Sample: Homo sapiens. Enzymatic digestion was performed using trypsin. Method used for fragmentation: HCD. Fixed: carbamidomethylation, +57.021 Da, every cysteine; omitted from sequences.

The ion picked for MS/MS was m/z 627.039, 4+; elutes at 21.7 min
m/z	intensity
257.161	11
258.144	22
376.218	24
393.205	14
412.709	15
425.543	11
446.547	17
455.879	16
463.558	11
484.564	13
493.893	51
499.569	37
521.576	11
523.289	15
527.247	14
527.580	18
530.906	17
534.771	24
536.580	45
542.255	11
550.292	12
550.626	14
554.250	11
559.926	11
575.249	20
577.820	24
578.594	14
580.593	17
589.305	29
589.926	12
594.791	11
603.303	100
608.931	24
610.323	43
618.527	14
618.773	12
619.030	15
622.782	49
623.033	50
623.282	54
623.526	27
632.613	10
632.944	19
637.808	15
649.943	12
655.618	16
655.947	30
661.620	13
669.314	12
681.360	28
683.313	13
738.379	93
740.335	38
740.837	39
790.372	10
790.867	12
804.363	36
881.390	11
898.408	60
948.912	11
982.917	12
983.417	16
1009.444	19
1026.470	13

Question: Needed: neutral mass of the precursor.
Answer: By the relation M = (m/z − 1.00728) × 4, M is 2504.127 Da.

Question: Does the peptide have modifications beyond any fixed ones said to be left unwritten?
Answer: No, none.

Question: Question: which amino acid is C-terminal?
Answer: Residue: lysine (K).

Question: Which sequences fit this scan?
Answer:
1) RSHTGERPFHCNQCGASFTQK | high

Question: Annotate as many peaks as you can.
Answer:
257.161,y2-H2O
258.144,y2-NH3
376.218,y3
412.709,b7++
455.879,b11+++
493.893,b12+++
523.289,y4
534.771,b9++
536.580,b13+++
589.926,b14+++
594.791,b10-NH3++
603.303,b10++
608.931,b15+++
610.323,y5
622.782,prec-NH3++++
623.033,prec-NH3++++ isotope
623.282,prec-NH3++++ 2nd isotope
632.613,b16+++
632.944,b16+++ isotope
661.620,b17+++
681.360,y6
683.313,b11++
738.379,y7
740.335,b12++
740.837,b12++ isotope
804.363,b13++
881.390,y8-NH3
898.408,y8
982.917,b17-H2O++
983.417,b17-NH3++
1009.444,y9-NH3
1026.470,y9

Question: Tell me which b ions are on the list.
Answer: b7, b9, b10, b11, b12, b13, b14, b15, b16 and b17.

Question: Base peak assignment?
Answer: That's b10++ at m/z 603.303, in other words the first 10 residues (RSHTGERPFH), charge 2+.

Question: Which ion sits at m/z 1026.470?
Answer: The ion y9 accounts for m/z 1026.470: the last 9 residues (QCGASFTQK), charge 1+.

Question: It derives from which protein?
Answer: Zinc finger protein Helios (IKZF2, Q9UKS7), residues 132 to 152 (not unique: other genes encoding it, 1).